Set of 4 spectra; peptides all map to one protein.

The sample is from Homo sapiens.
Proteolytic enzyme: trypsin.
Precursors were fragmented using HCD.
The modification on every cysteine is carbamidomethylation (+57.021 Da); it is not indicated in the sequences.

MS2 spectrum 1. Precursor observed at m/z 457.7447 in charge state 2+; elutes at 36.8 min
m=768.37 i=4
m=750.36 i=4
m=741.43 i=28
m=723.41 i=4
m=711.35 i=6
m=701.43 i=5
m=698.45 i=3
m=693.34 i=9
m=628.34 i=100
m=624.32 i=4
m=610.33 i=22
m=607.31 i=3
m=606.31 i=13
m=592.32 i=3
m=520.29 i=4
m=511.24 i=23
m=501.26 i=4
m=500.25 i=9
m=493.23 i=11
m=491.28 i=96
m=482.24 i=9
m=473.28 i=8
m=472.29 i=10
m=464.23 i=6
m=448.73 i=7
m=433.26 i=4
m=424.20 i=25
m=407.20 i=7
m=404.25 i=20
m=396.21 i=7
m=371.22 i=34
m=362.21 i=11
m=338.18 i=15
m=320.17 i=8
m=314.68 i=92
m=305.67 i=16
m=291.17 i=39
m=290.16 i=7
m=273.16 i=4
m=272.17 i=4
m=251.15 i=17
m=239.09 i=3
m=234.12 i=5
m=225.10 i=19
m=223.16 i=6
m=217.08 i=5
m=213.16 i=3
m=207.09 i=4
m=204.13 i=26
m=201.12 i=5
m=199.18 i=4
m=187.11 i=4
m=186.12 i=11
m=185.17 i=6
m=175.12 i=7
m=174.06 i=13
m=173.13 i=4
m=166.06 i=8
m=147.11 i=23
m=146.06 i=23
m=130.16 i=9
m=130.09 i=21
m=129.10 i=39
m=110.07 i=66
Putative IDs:
1. [Acetyl]-MIHSLSGK - 99%
Peaks accounted for:
628.34: y6
491.28: y5
314.68: y6 2+
110.07: imm. H
291.17: y3
129.10: y1-H2O
371.22: y7 2+
741.43: y7
204.13: y2
424.20: b3
511.24: b4
146.06: a1
147.11: y1
610.33: y6-H2O
130.09: y1-NH3
404.25: y4
225.10: HS internal
251.15: IH internal
305.67: y6-H2O 2+
338.18: IHS internal
606.31: b5-H2O
174.06: b1
493.23: b4-H2O
186.12: y2-H2O
362.21: y7-H2O 2+
693.34: b6-H2O
473.28: y5-H2O
320.17: IHS-H2O internal
448.73: precursor-H2O 2+
396.21: a3
223.16: IH-CO internal
711.35: b6
201.12: SL internal
750.36: b7-H2O
624.32: b5
173.13: SL-CO internal
768.37: b7
207.09: HS-H2O internal
273.16: y3-H2O
723.41: y7-H2O
187.11: y2-NH3

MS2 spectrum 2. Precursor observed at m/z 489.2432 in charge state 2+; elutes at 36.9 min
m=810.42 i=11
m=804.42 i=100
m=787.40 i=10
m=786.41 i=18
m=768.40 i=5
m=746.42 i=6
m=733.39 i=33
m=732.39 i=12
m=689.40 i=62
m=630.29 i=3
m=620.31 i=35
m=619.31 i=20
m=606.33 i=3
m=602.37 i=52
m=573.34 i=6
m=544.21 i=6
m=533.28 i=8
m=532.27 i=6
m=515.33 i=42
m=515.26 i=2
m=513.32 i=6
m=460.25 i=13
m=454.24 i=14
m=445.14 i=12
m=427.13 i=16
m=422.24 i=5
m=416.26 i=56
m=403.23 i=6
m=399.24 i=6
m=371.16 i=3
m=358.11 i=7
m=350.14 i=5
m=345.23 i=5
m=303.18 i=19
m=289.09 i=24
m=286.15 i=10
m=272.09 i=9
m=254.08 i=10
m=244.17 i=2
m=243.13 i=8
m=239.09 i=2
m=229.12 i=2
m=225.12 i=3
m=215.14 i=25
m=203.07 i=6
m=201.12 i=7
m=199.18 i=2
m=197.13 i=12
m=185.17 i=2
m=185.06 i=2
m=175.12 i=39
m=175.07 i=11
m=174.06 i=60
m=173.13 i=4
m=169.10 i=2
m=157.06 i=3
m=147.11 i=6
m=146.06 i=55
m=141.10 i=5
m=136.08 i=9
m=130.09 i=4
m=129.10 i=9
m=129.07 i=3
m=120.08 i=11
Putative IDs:
1. [Acetyl]-MDSSVIQR - 99%
Peaks accounted for:
804.42: y7
689.40: y6
174.06: b1
416.26: y3
146.06: a1
602.37: y5
515.33: y4
175.12: y1
289.09: b2
303.18: y2
786.41: y7-H2O
445.14: b4-H2O
175.07: SS internal
787.40: y7-NH3
286.15: y2-NH3
358.11: b3-H2O
203.07: DS internal
544.21: b5-H2O
399.24: y3-NH3
157.06: SS-H2O internal
185.06: DS-H2O internal

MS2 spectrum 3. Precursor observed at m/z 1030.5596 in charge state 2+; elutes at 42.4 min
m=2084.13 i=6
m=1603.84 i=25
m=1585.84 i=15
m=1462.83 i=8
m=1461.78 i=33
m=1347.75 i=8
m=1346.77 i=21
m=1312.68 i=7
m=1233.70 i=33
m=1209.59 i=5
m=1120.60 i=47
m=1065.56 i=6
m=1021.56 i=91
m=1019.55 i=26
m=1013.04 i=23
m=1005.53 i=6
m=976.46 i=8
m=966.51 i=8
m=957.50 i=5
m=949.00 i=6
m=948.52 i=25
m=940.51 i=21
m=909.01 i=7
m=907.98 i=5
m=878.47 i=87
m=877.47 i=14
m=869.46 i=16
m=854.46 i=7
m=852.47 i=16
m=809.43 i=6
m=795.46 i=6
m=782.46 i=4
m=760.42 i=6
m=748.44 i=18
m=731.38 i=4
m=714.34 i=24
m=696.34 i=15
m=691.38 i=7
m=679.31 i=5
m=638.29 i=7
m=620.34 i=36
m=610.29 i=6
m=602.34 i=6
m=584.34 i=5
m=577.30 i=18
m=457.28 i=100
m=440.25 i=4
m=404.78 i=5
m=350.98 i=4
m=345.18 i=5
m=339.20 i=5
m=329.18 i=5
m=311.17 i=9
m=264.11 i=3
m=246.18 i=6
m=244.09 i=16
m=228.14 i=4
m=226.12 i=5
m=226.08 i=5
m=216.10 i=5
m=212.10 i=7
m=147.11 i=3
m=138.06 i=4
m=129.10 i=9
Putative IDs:
1. ENLNKDLLTAAEKYPNVK - 99%
Peaks accounted for:
457.28: y4
1021.56: precursor-H2O 2+
1120.60: y10
620.34: y5
1461.78: y13
1233.70: y11
1019.55: y9
948.52: y8
1603.84: b14
714.34: b6
1346.77: y12
940.51: b8
748.44: y6
244.09: b2
852.47: y15 2+
1585.84: b14-H2O
696.34: b6-H2O
877.47: y7
129.10: y1-H2O
311.17: PNV internal
909.01: y16 2+
212.10: PN internal
1312.68: b12
795.46: y14 2+
246.18: y2
949.00: b17-NH3 2+
809.43: b7-H2O
957.50: b17 2+
907.98: b16 2+
216.10: a2
329.18: a3
226.08: b2-H2O
440.25: y4-NH3
228.14: NL internal
147.11: y1

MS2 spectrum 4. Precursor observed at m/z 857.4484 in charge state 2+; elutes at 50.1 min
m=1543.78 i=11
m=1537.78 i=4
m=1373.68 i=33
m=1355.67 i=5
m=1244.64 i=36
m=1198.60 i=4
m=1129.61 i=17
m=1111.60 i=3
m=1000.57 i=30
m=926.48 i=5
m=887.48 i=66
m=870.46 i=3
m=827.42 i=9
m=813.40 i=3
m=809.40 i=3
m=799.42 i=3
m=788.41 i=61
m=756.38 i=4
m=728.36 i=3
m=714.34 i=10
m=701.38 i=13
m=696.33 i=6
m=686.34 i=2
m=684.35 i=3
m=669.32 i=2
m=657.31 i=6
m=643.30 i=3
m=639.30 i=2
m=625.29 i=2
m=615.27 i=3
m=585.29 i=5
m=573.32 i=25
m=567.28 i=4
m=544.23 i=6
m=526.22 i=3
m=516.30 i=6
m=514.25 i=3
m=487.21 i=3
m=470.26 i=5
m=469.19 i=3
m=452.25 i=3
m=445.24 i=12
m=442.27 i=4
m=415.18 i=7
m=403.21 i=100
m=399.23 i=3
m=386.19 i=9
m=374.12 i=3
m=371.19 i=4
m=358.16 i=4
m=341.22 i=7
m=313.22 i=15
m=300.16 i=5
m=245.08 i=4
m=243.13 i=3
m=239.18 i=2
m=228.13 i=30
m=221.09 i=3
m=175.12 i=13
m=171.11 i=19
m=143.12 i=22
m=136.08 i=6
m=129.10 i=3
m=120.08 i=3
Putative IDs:
1. AVGLEDQ[Deamidated]IVSQGIPMR - 99%
Peaks accounted for:
403.21: y3
887.48: y8
788.41: y7
1244.64: y11
1373.68: y12
228.13: b3
1000.57: y9
573.32: y5
143.12: a2
171.11: b2
1129.61: y10
313.22: a4
701.38: y6
175.12: y1
1543.78: y14
714.34: b7
827.42: b8
386.19: y3-NH3
415.18: GLED internal
341.22: b4
516.30: y4
696.33: b7-H2O
926.48: b9
585.29: b6
300.16: GLE internal
470.26: b5
1355.67: y12-H2O
567.28: b6-H2O
358.16: LED internal
442.27: a5
1198.60: b12
245.08: ED internal
799.42: a8
374.12: EDQ[Deamidated] internal
487.21: LEDQ[Deamidated] internal
870.46: y8-NH3
1111.60: y10-H2O
399.23: VGLE internal
452.25: b5-H2O
243.13: LE internal
684.35: y6-NH3
686.34: a7

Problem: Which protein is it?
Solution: Kynurenine 3-monooxygenase (KMO, O15229).

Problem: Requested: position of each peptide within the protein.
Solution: MDSSVIQR (1-8), AVGLEDQIVSQGIPMR (68-83), MIHSLSGK (86-93), ENLNKDLLTAAEKYPNVK (112-129).

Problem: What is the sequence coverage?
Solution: 50 of 486 residues, which is 10%.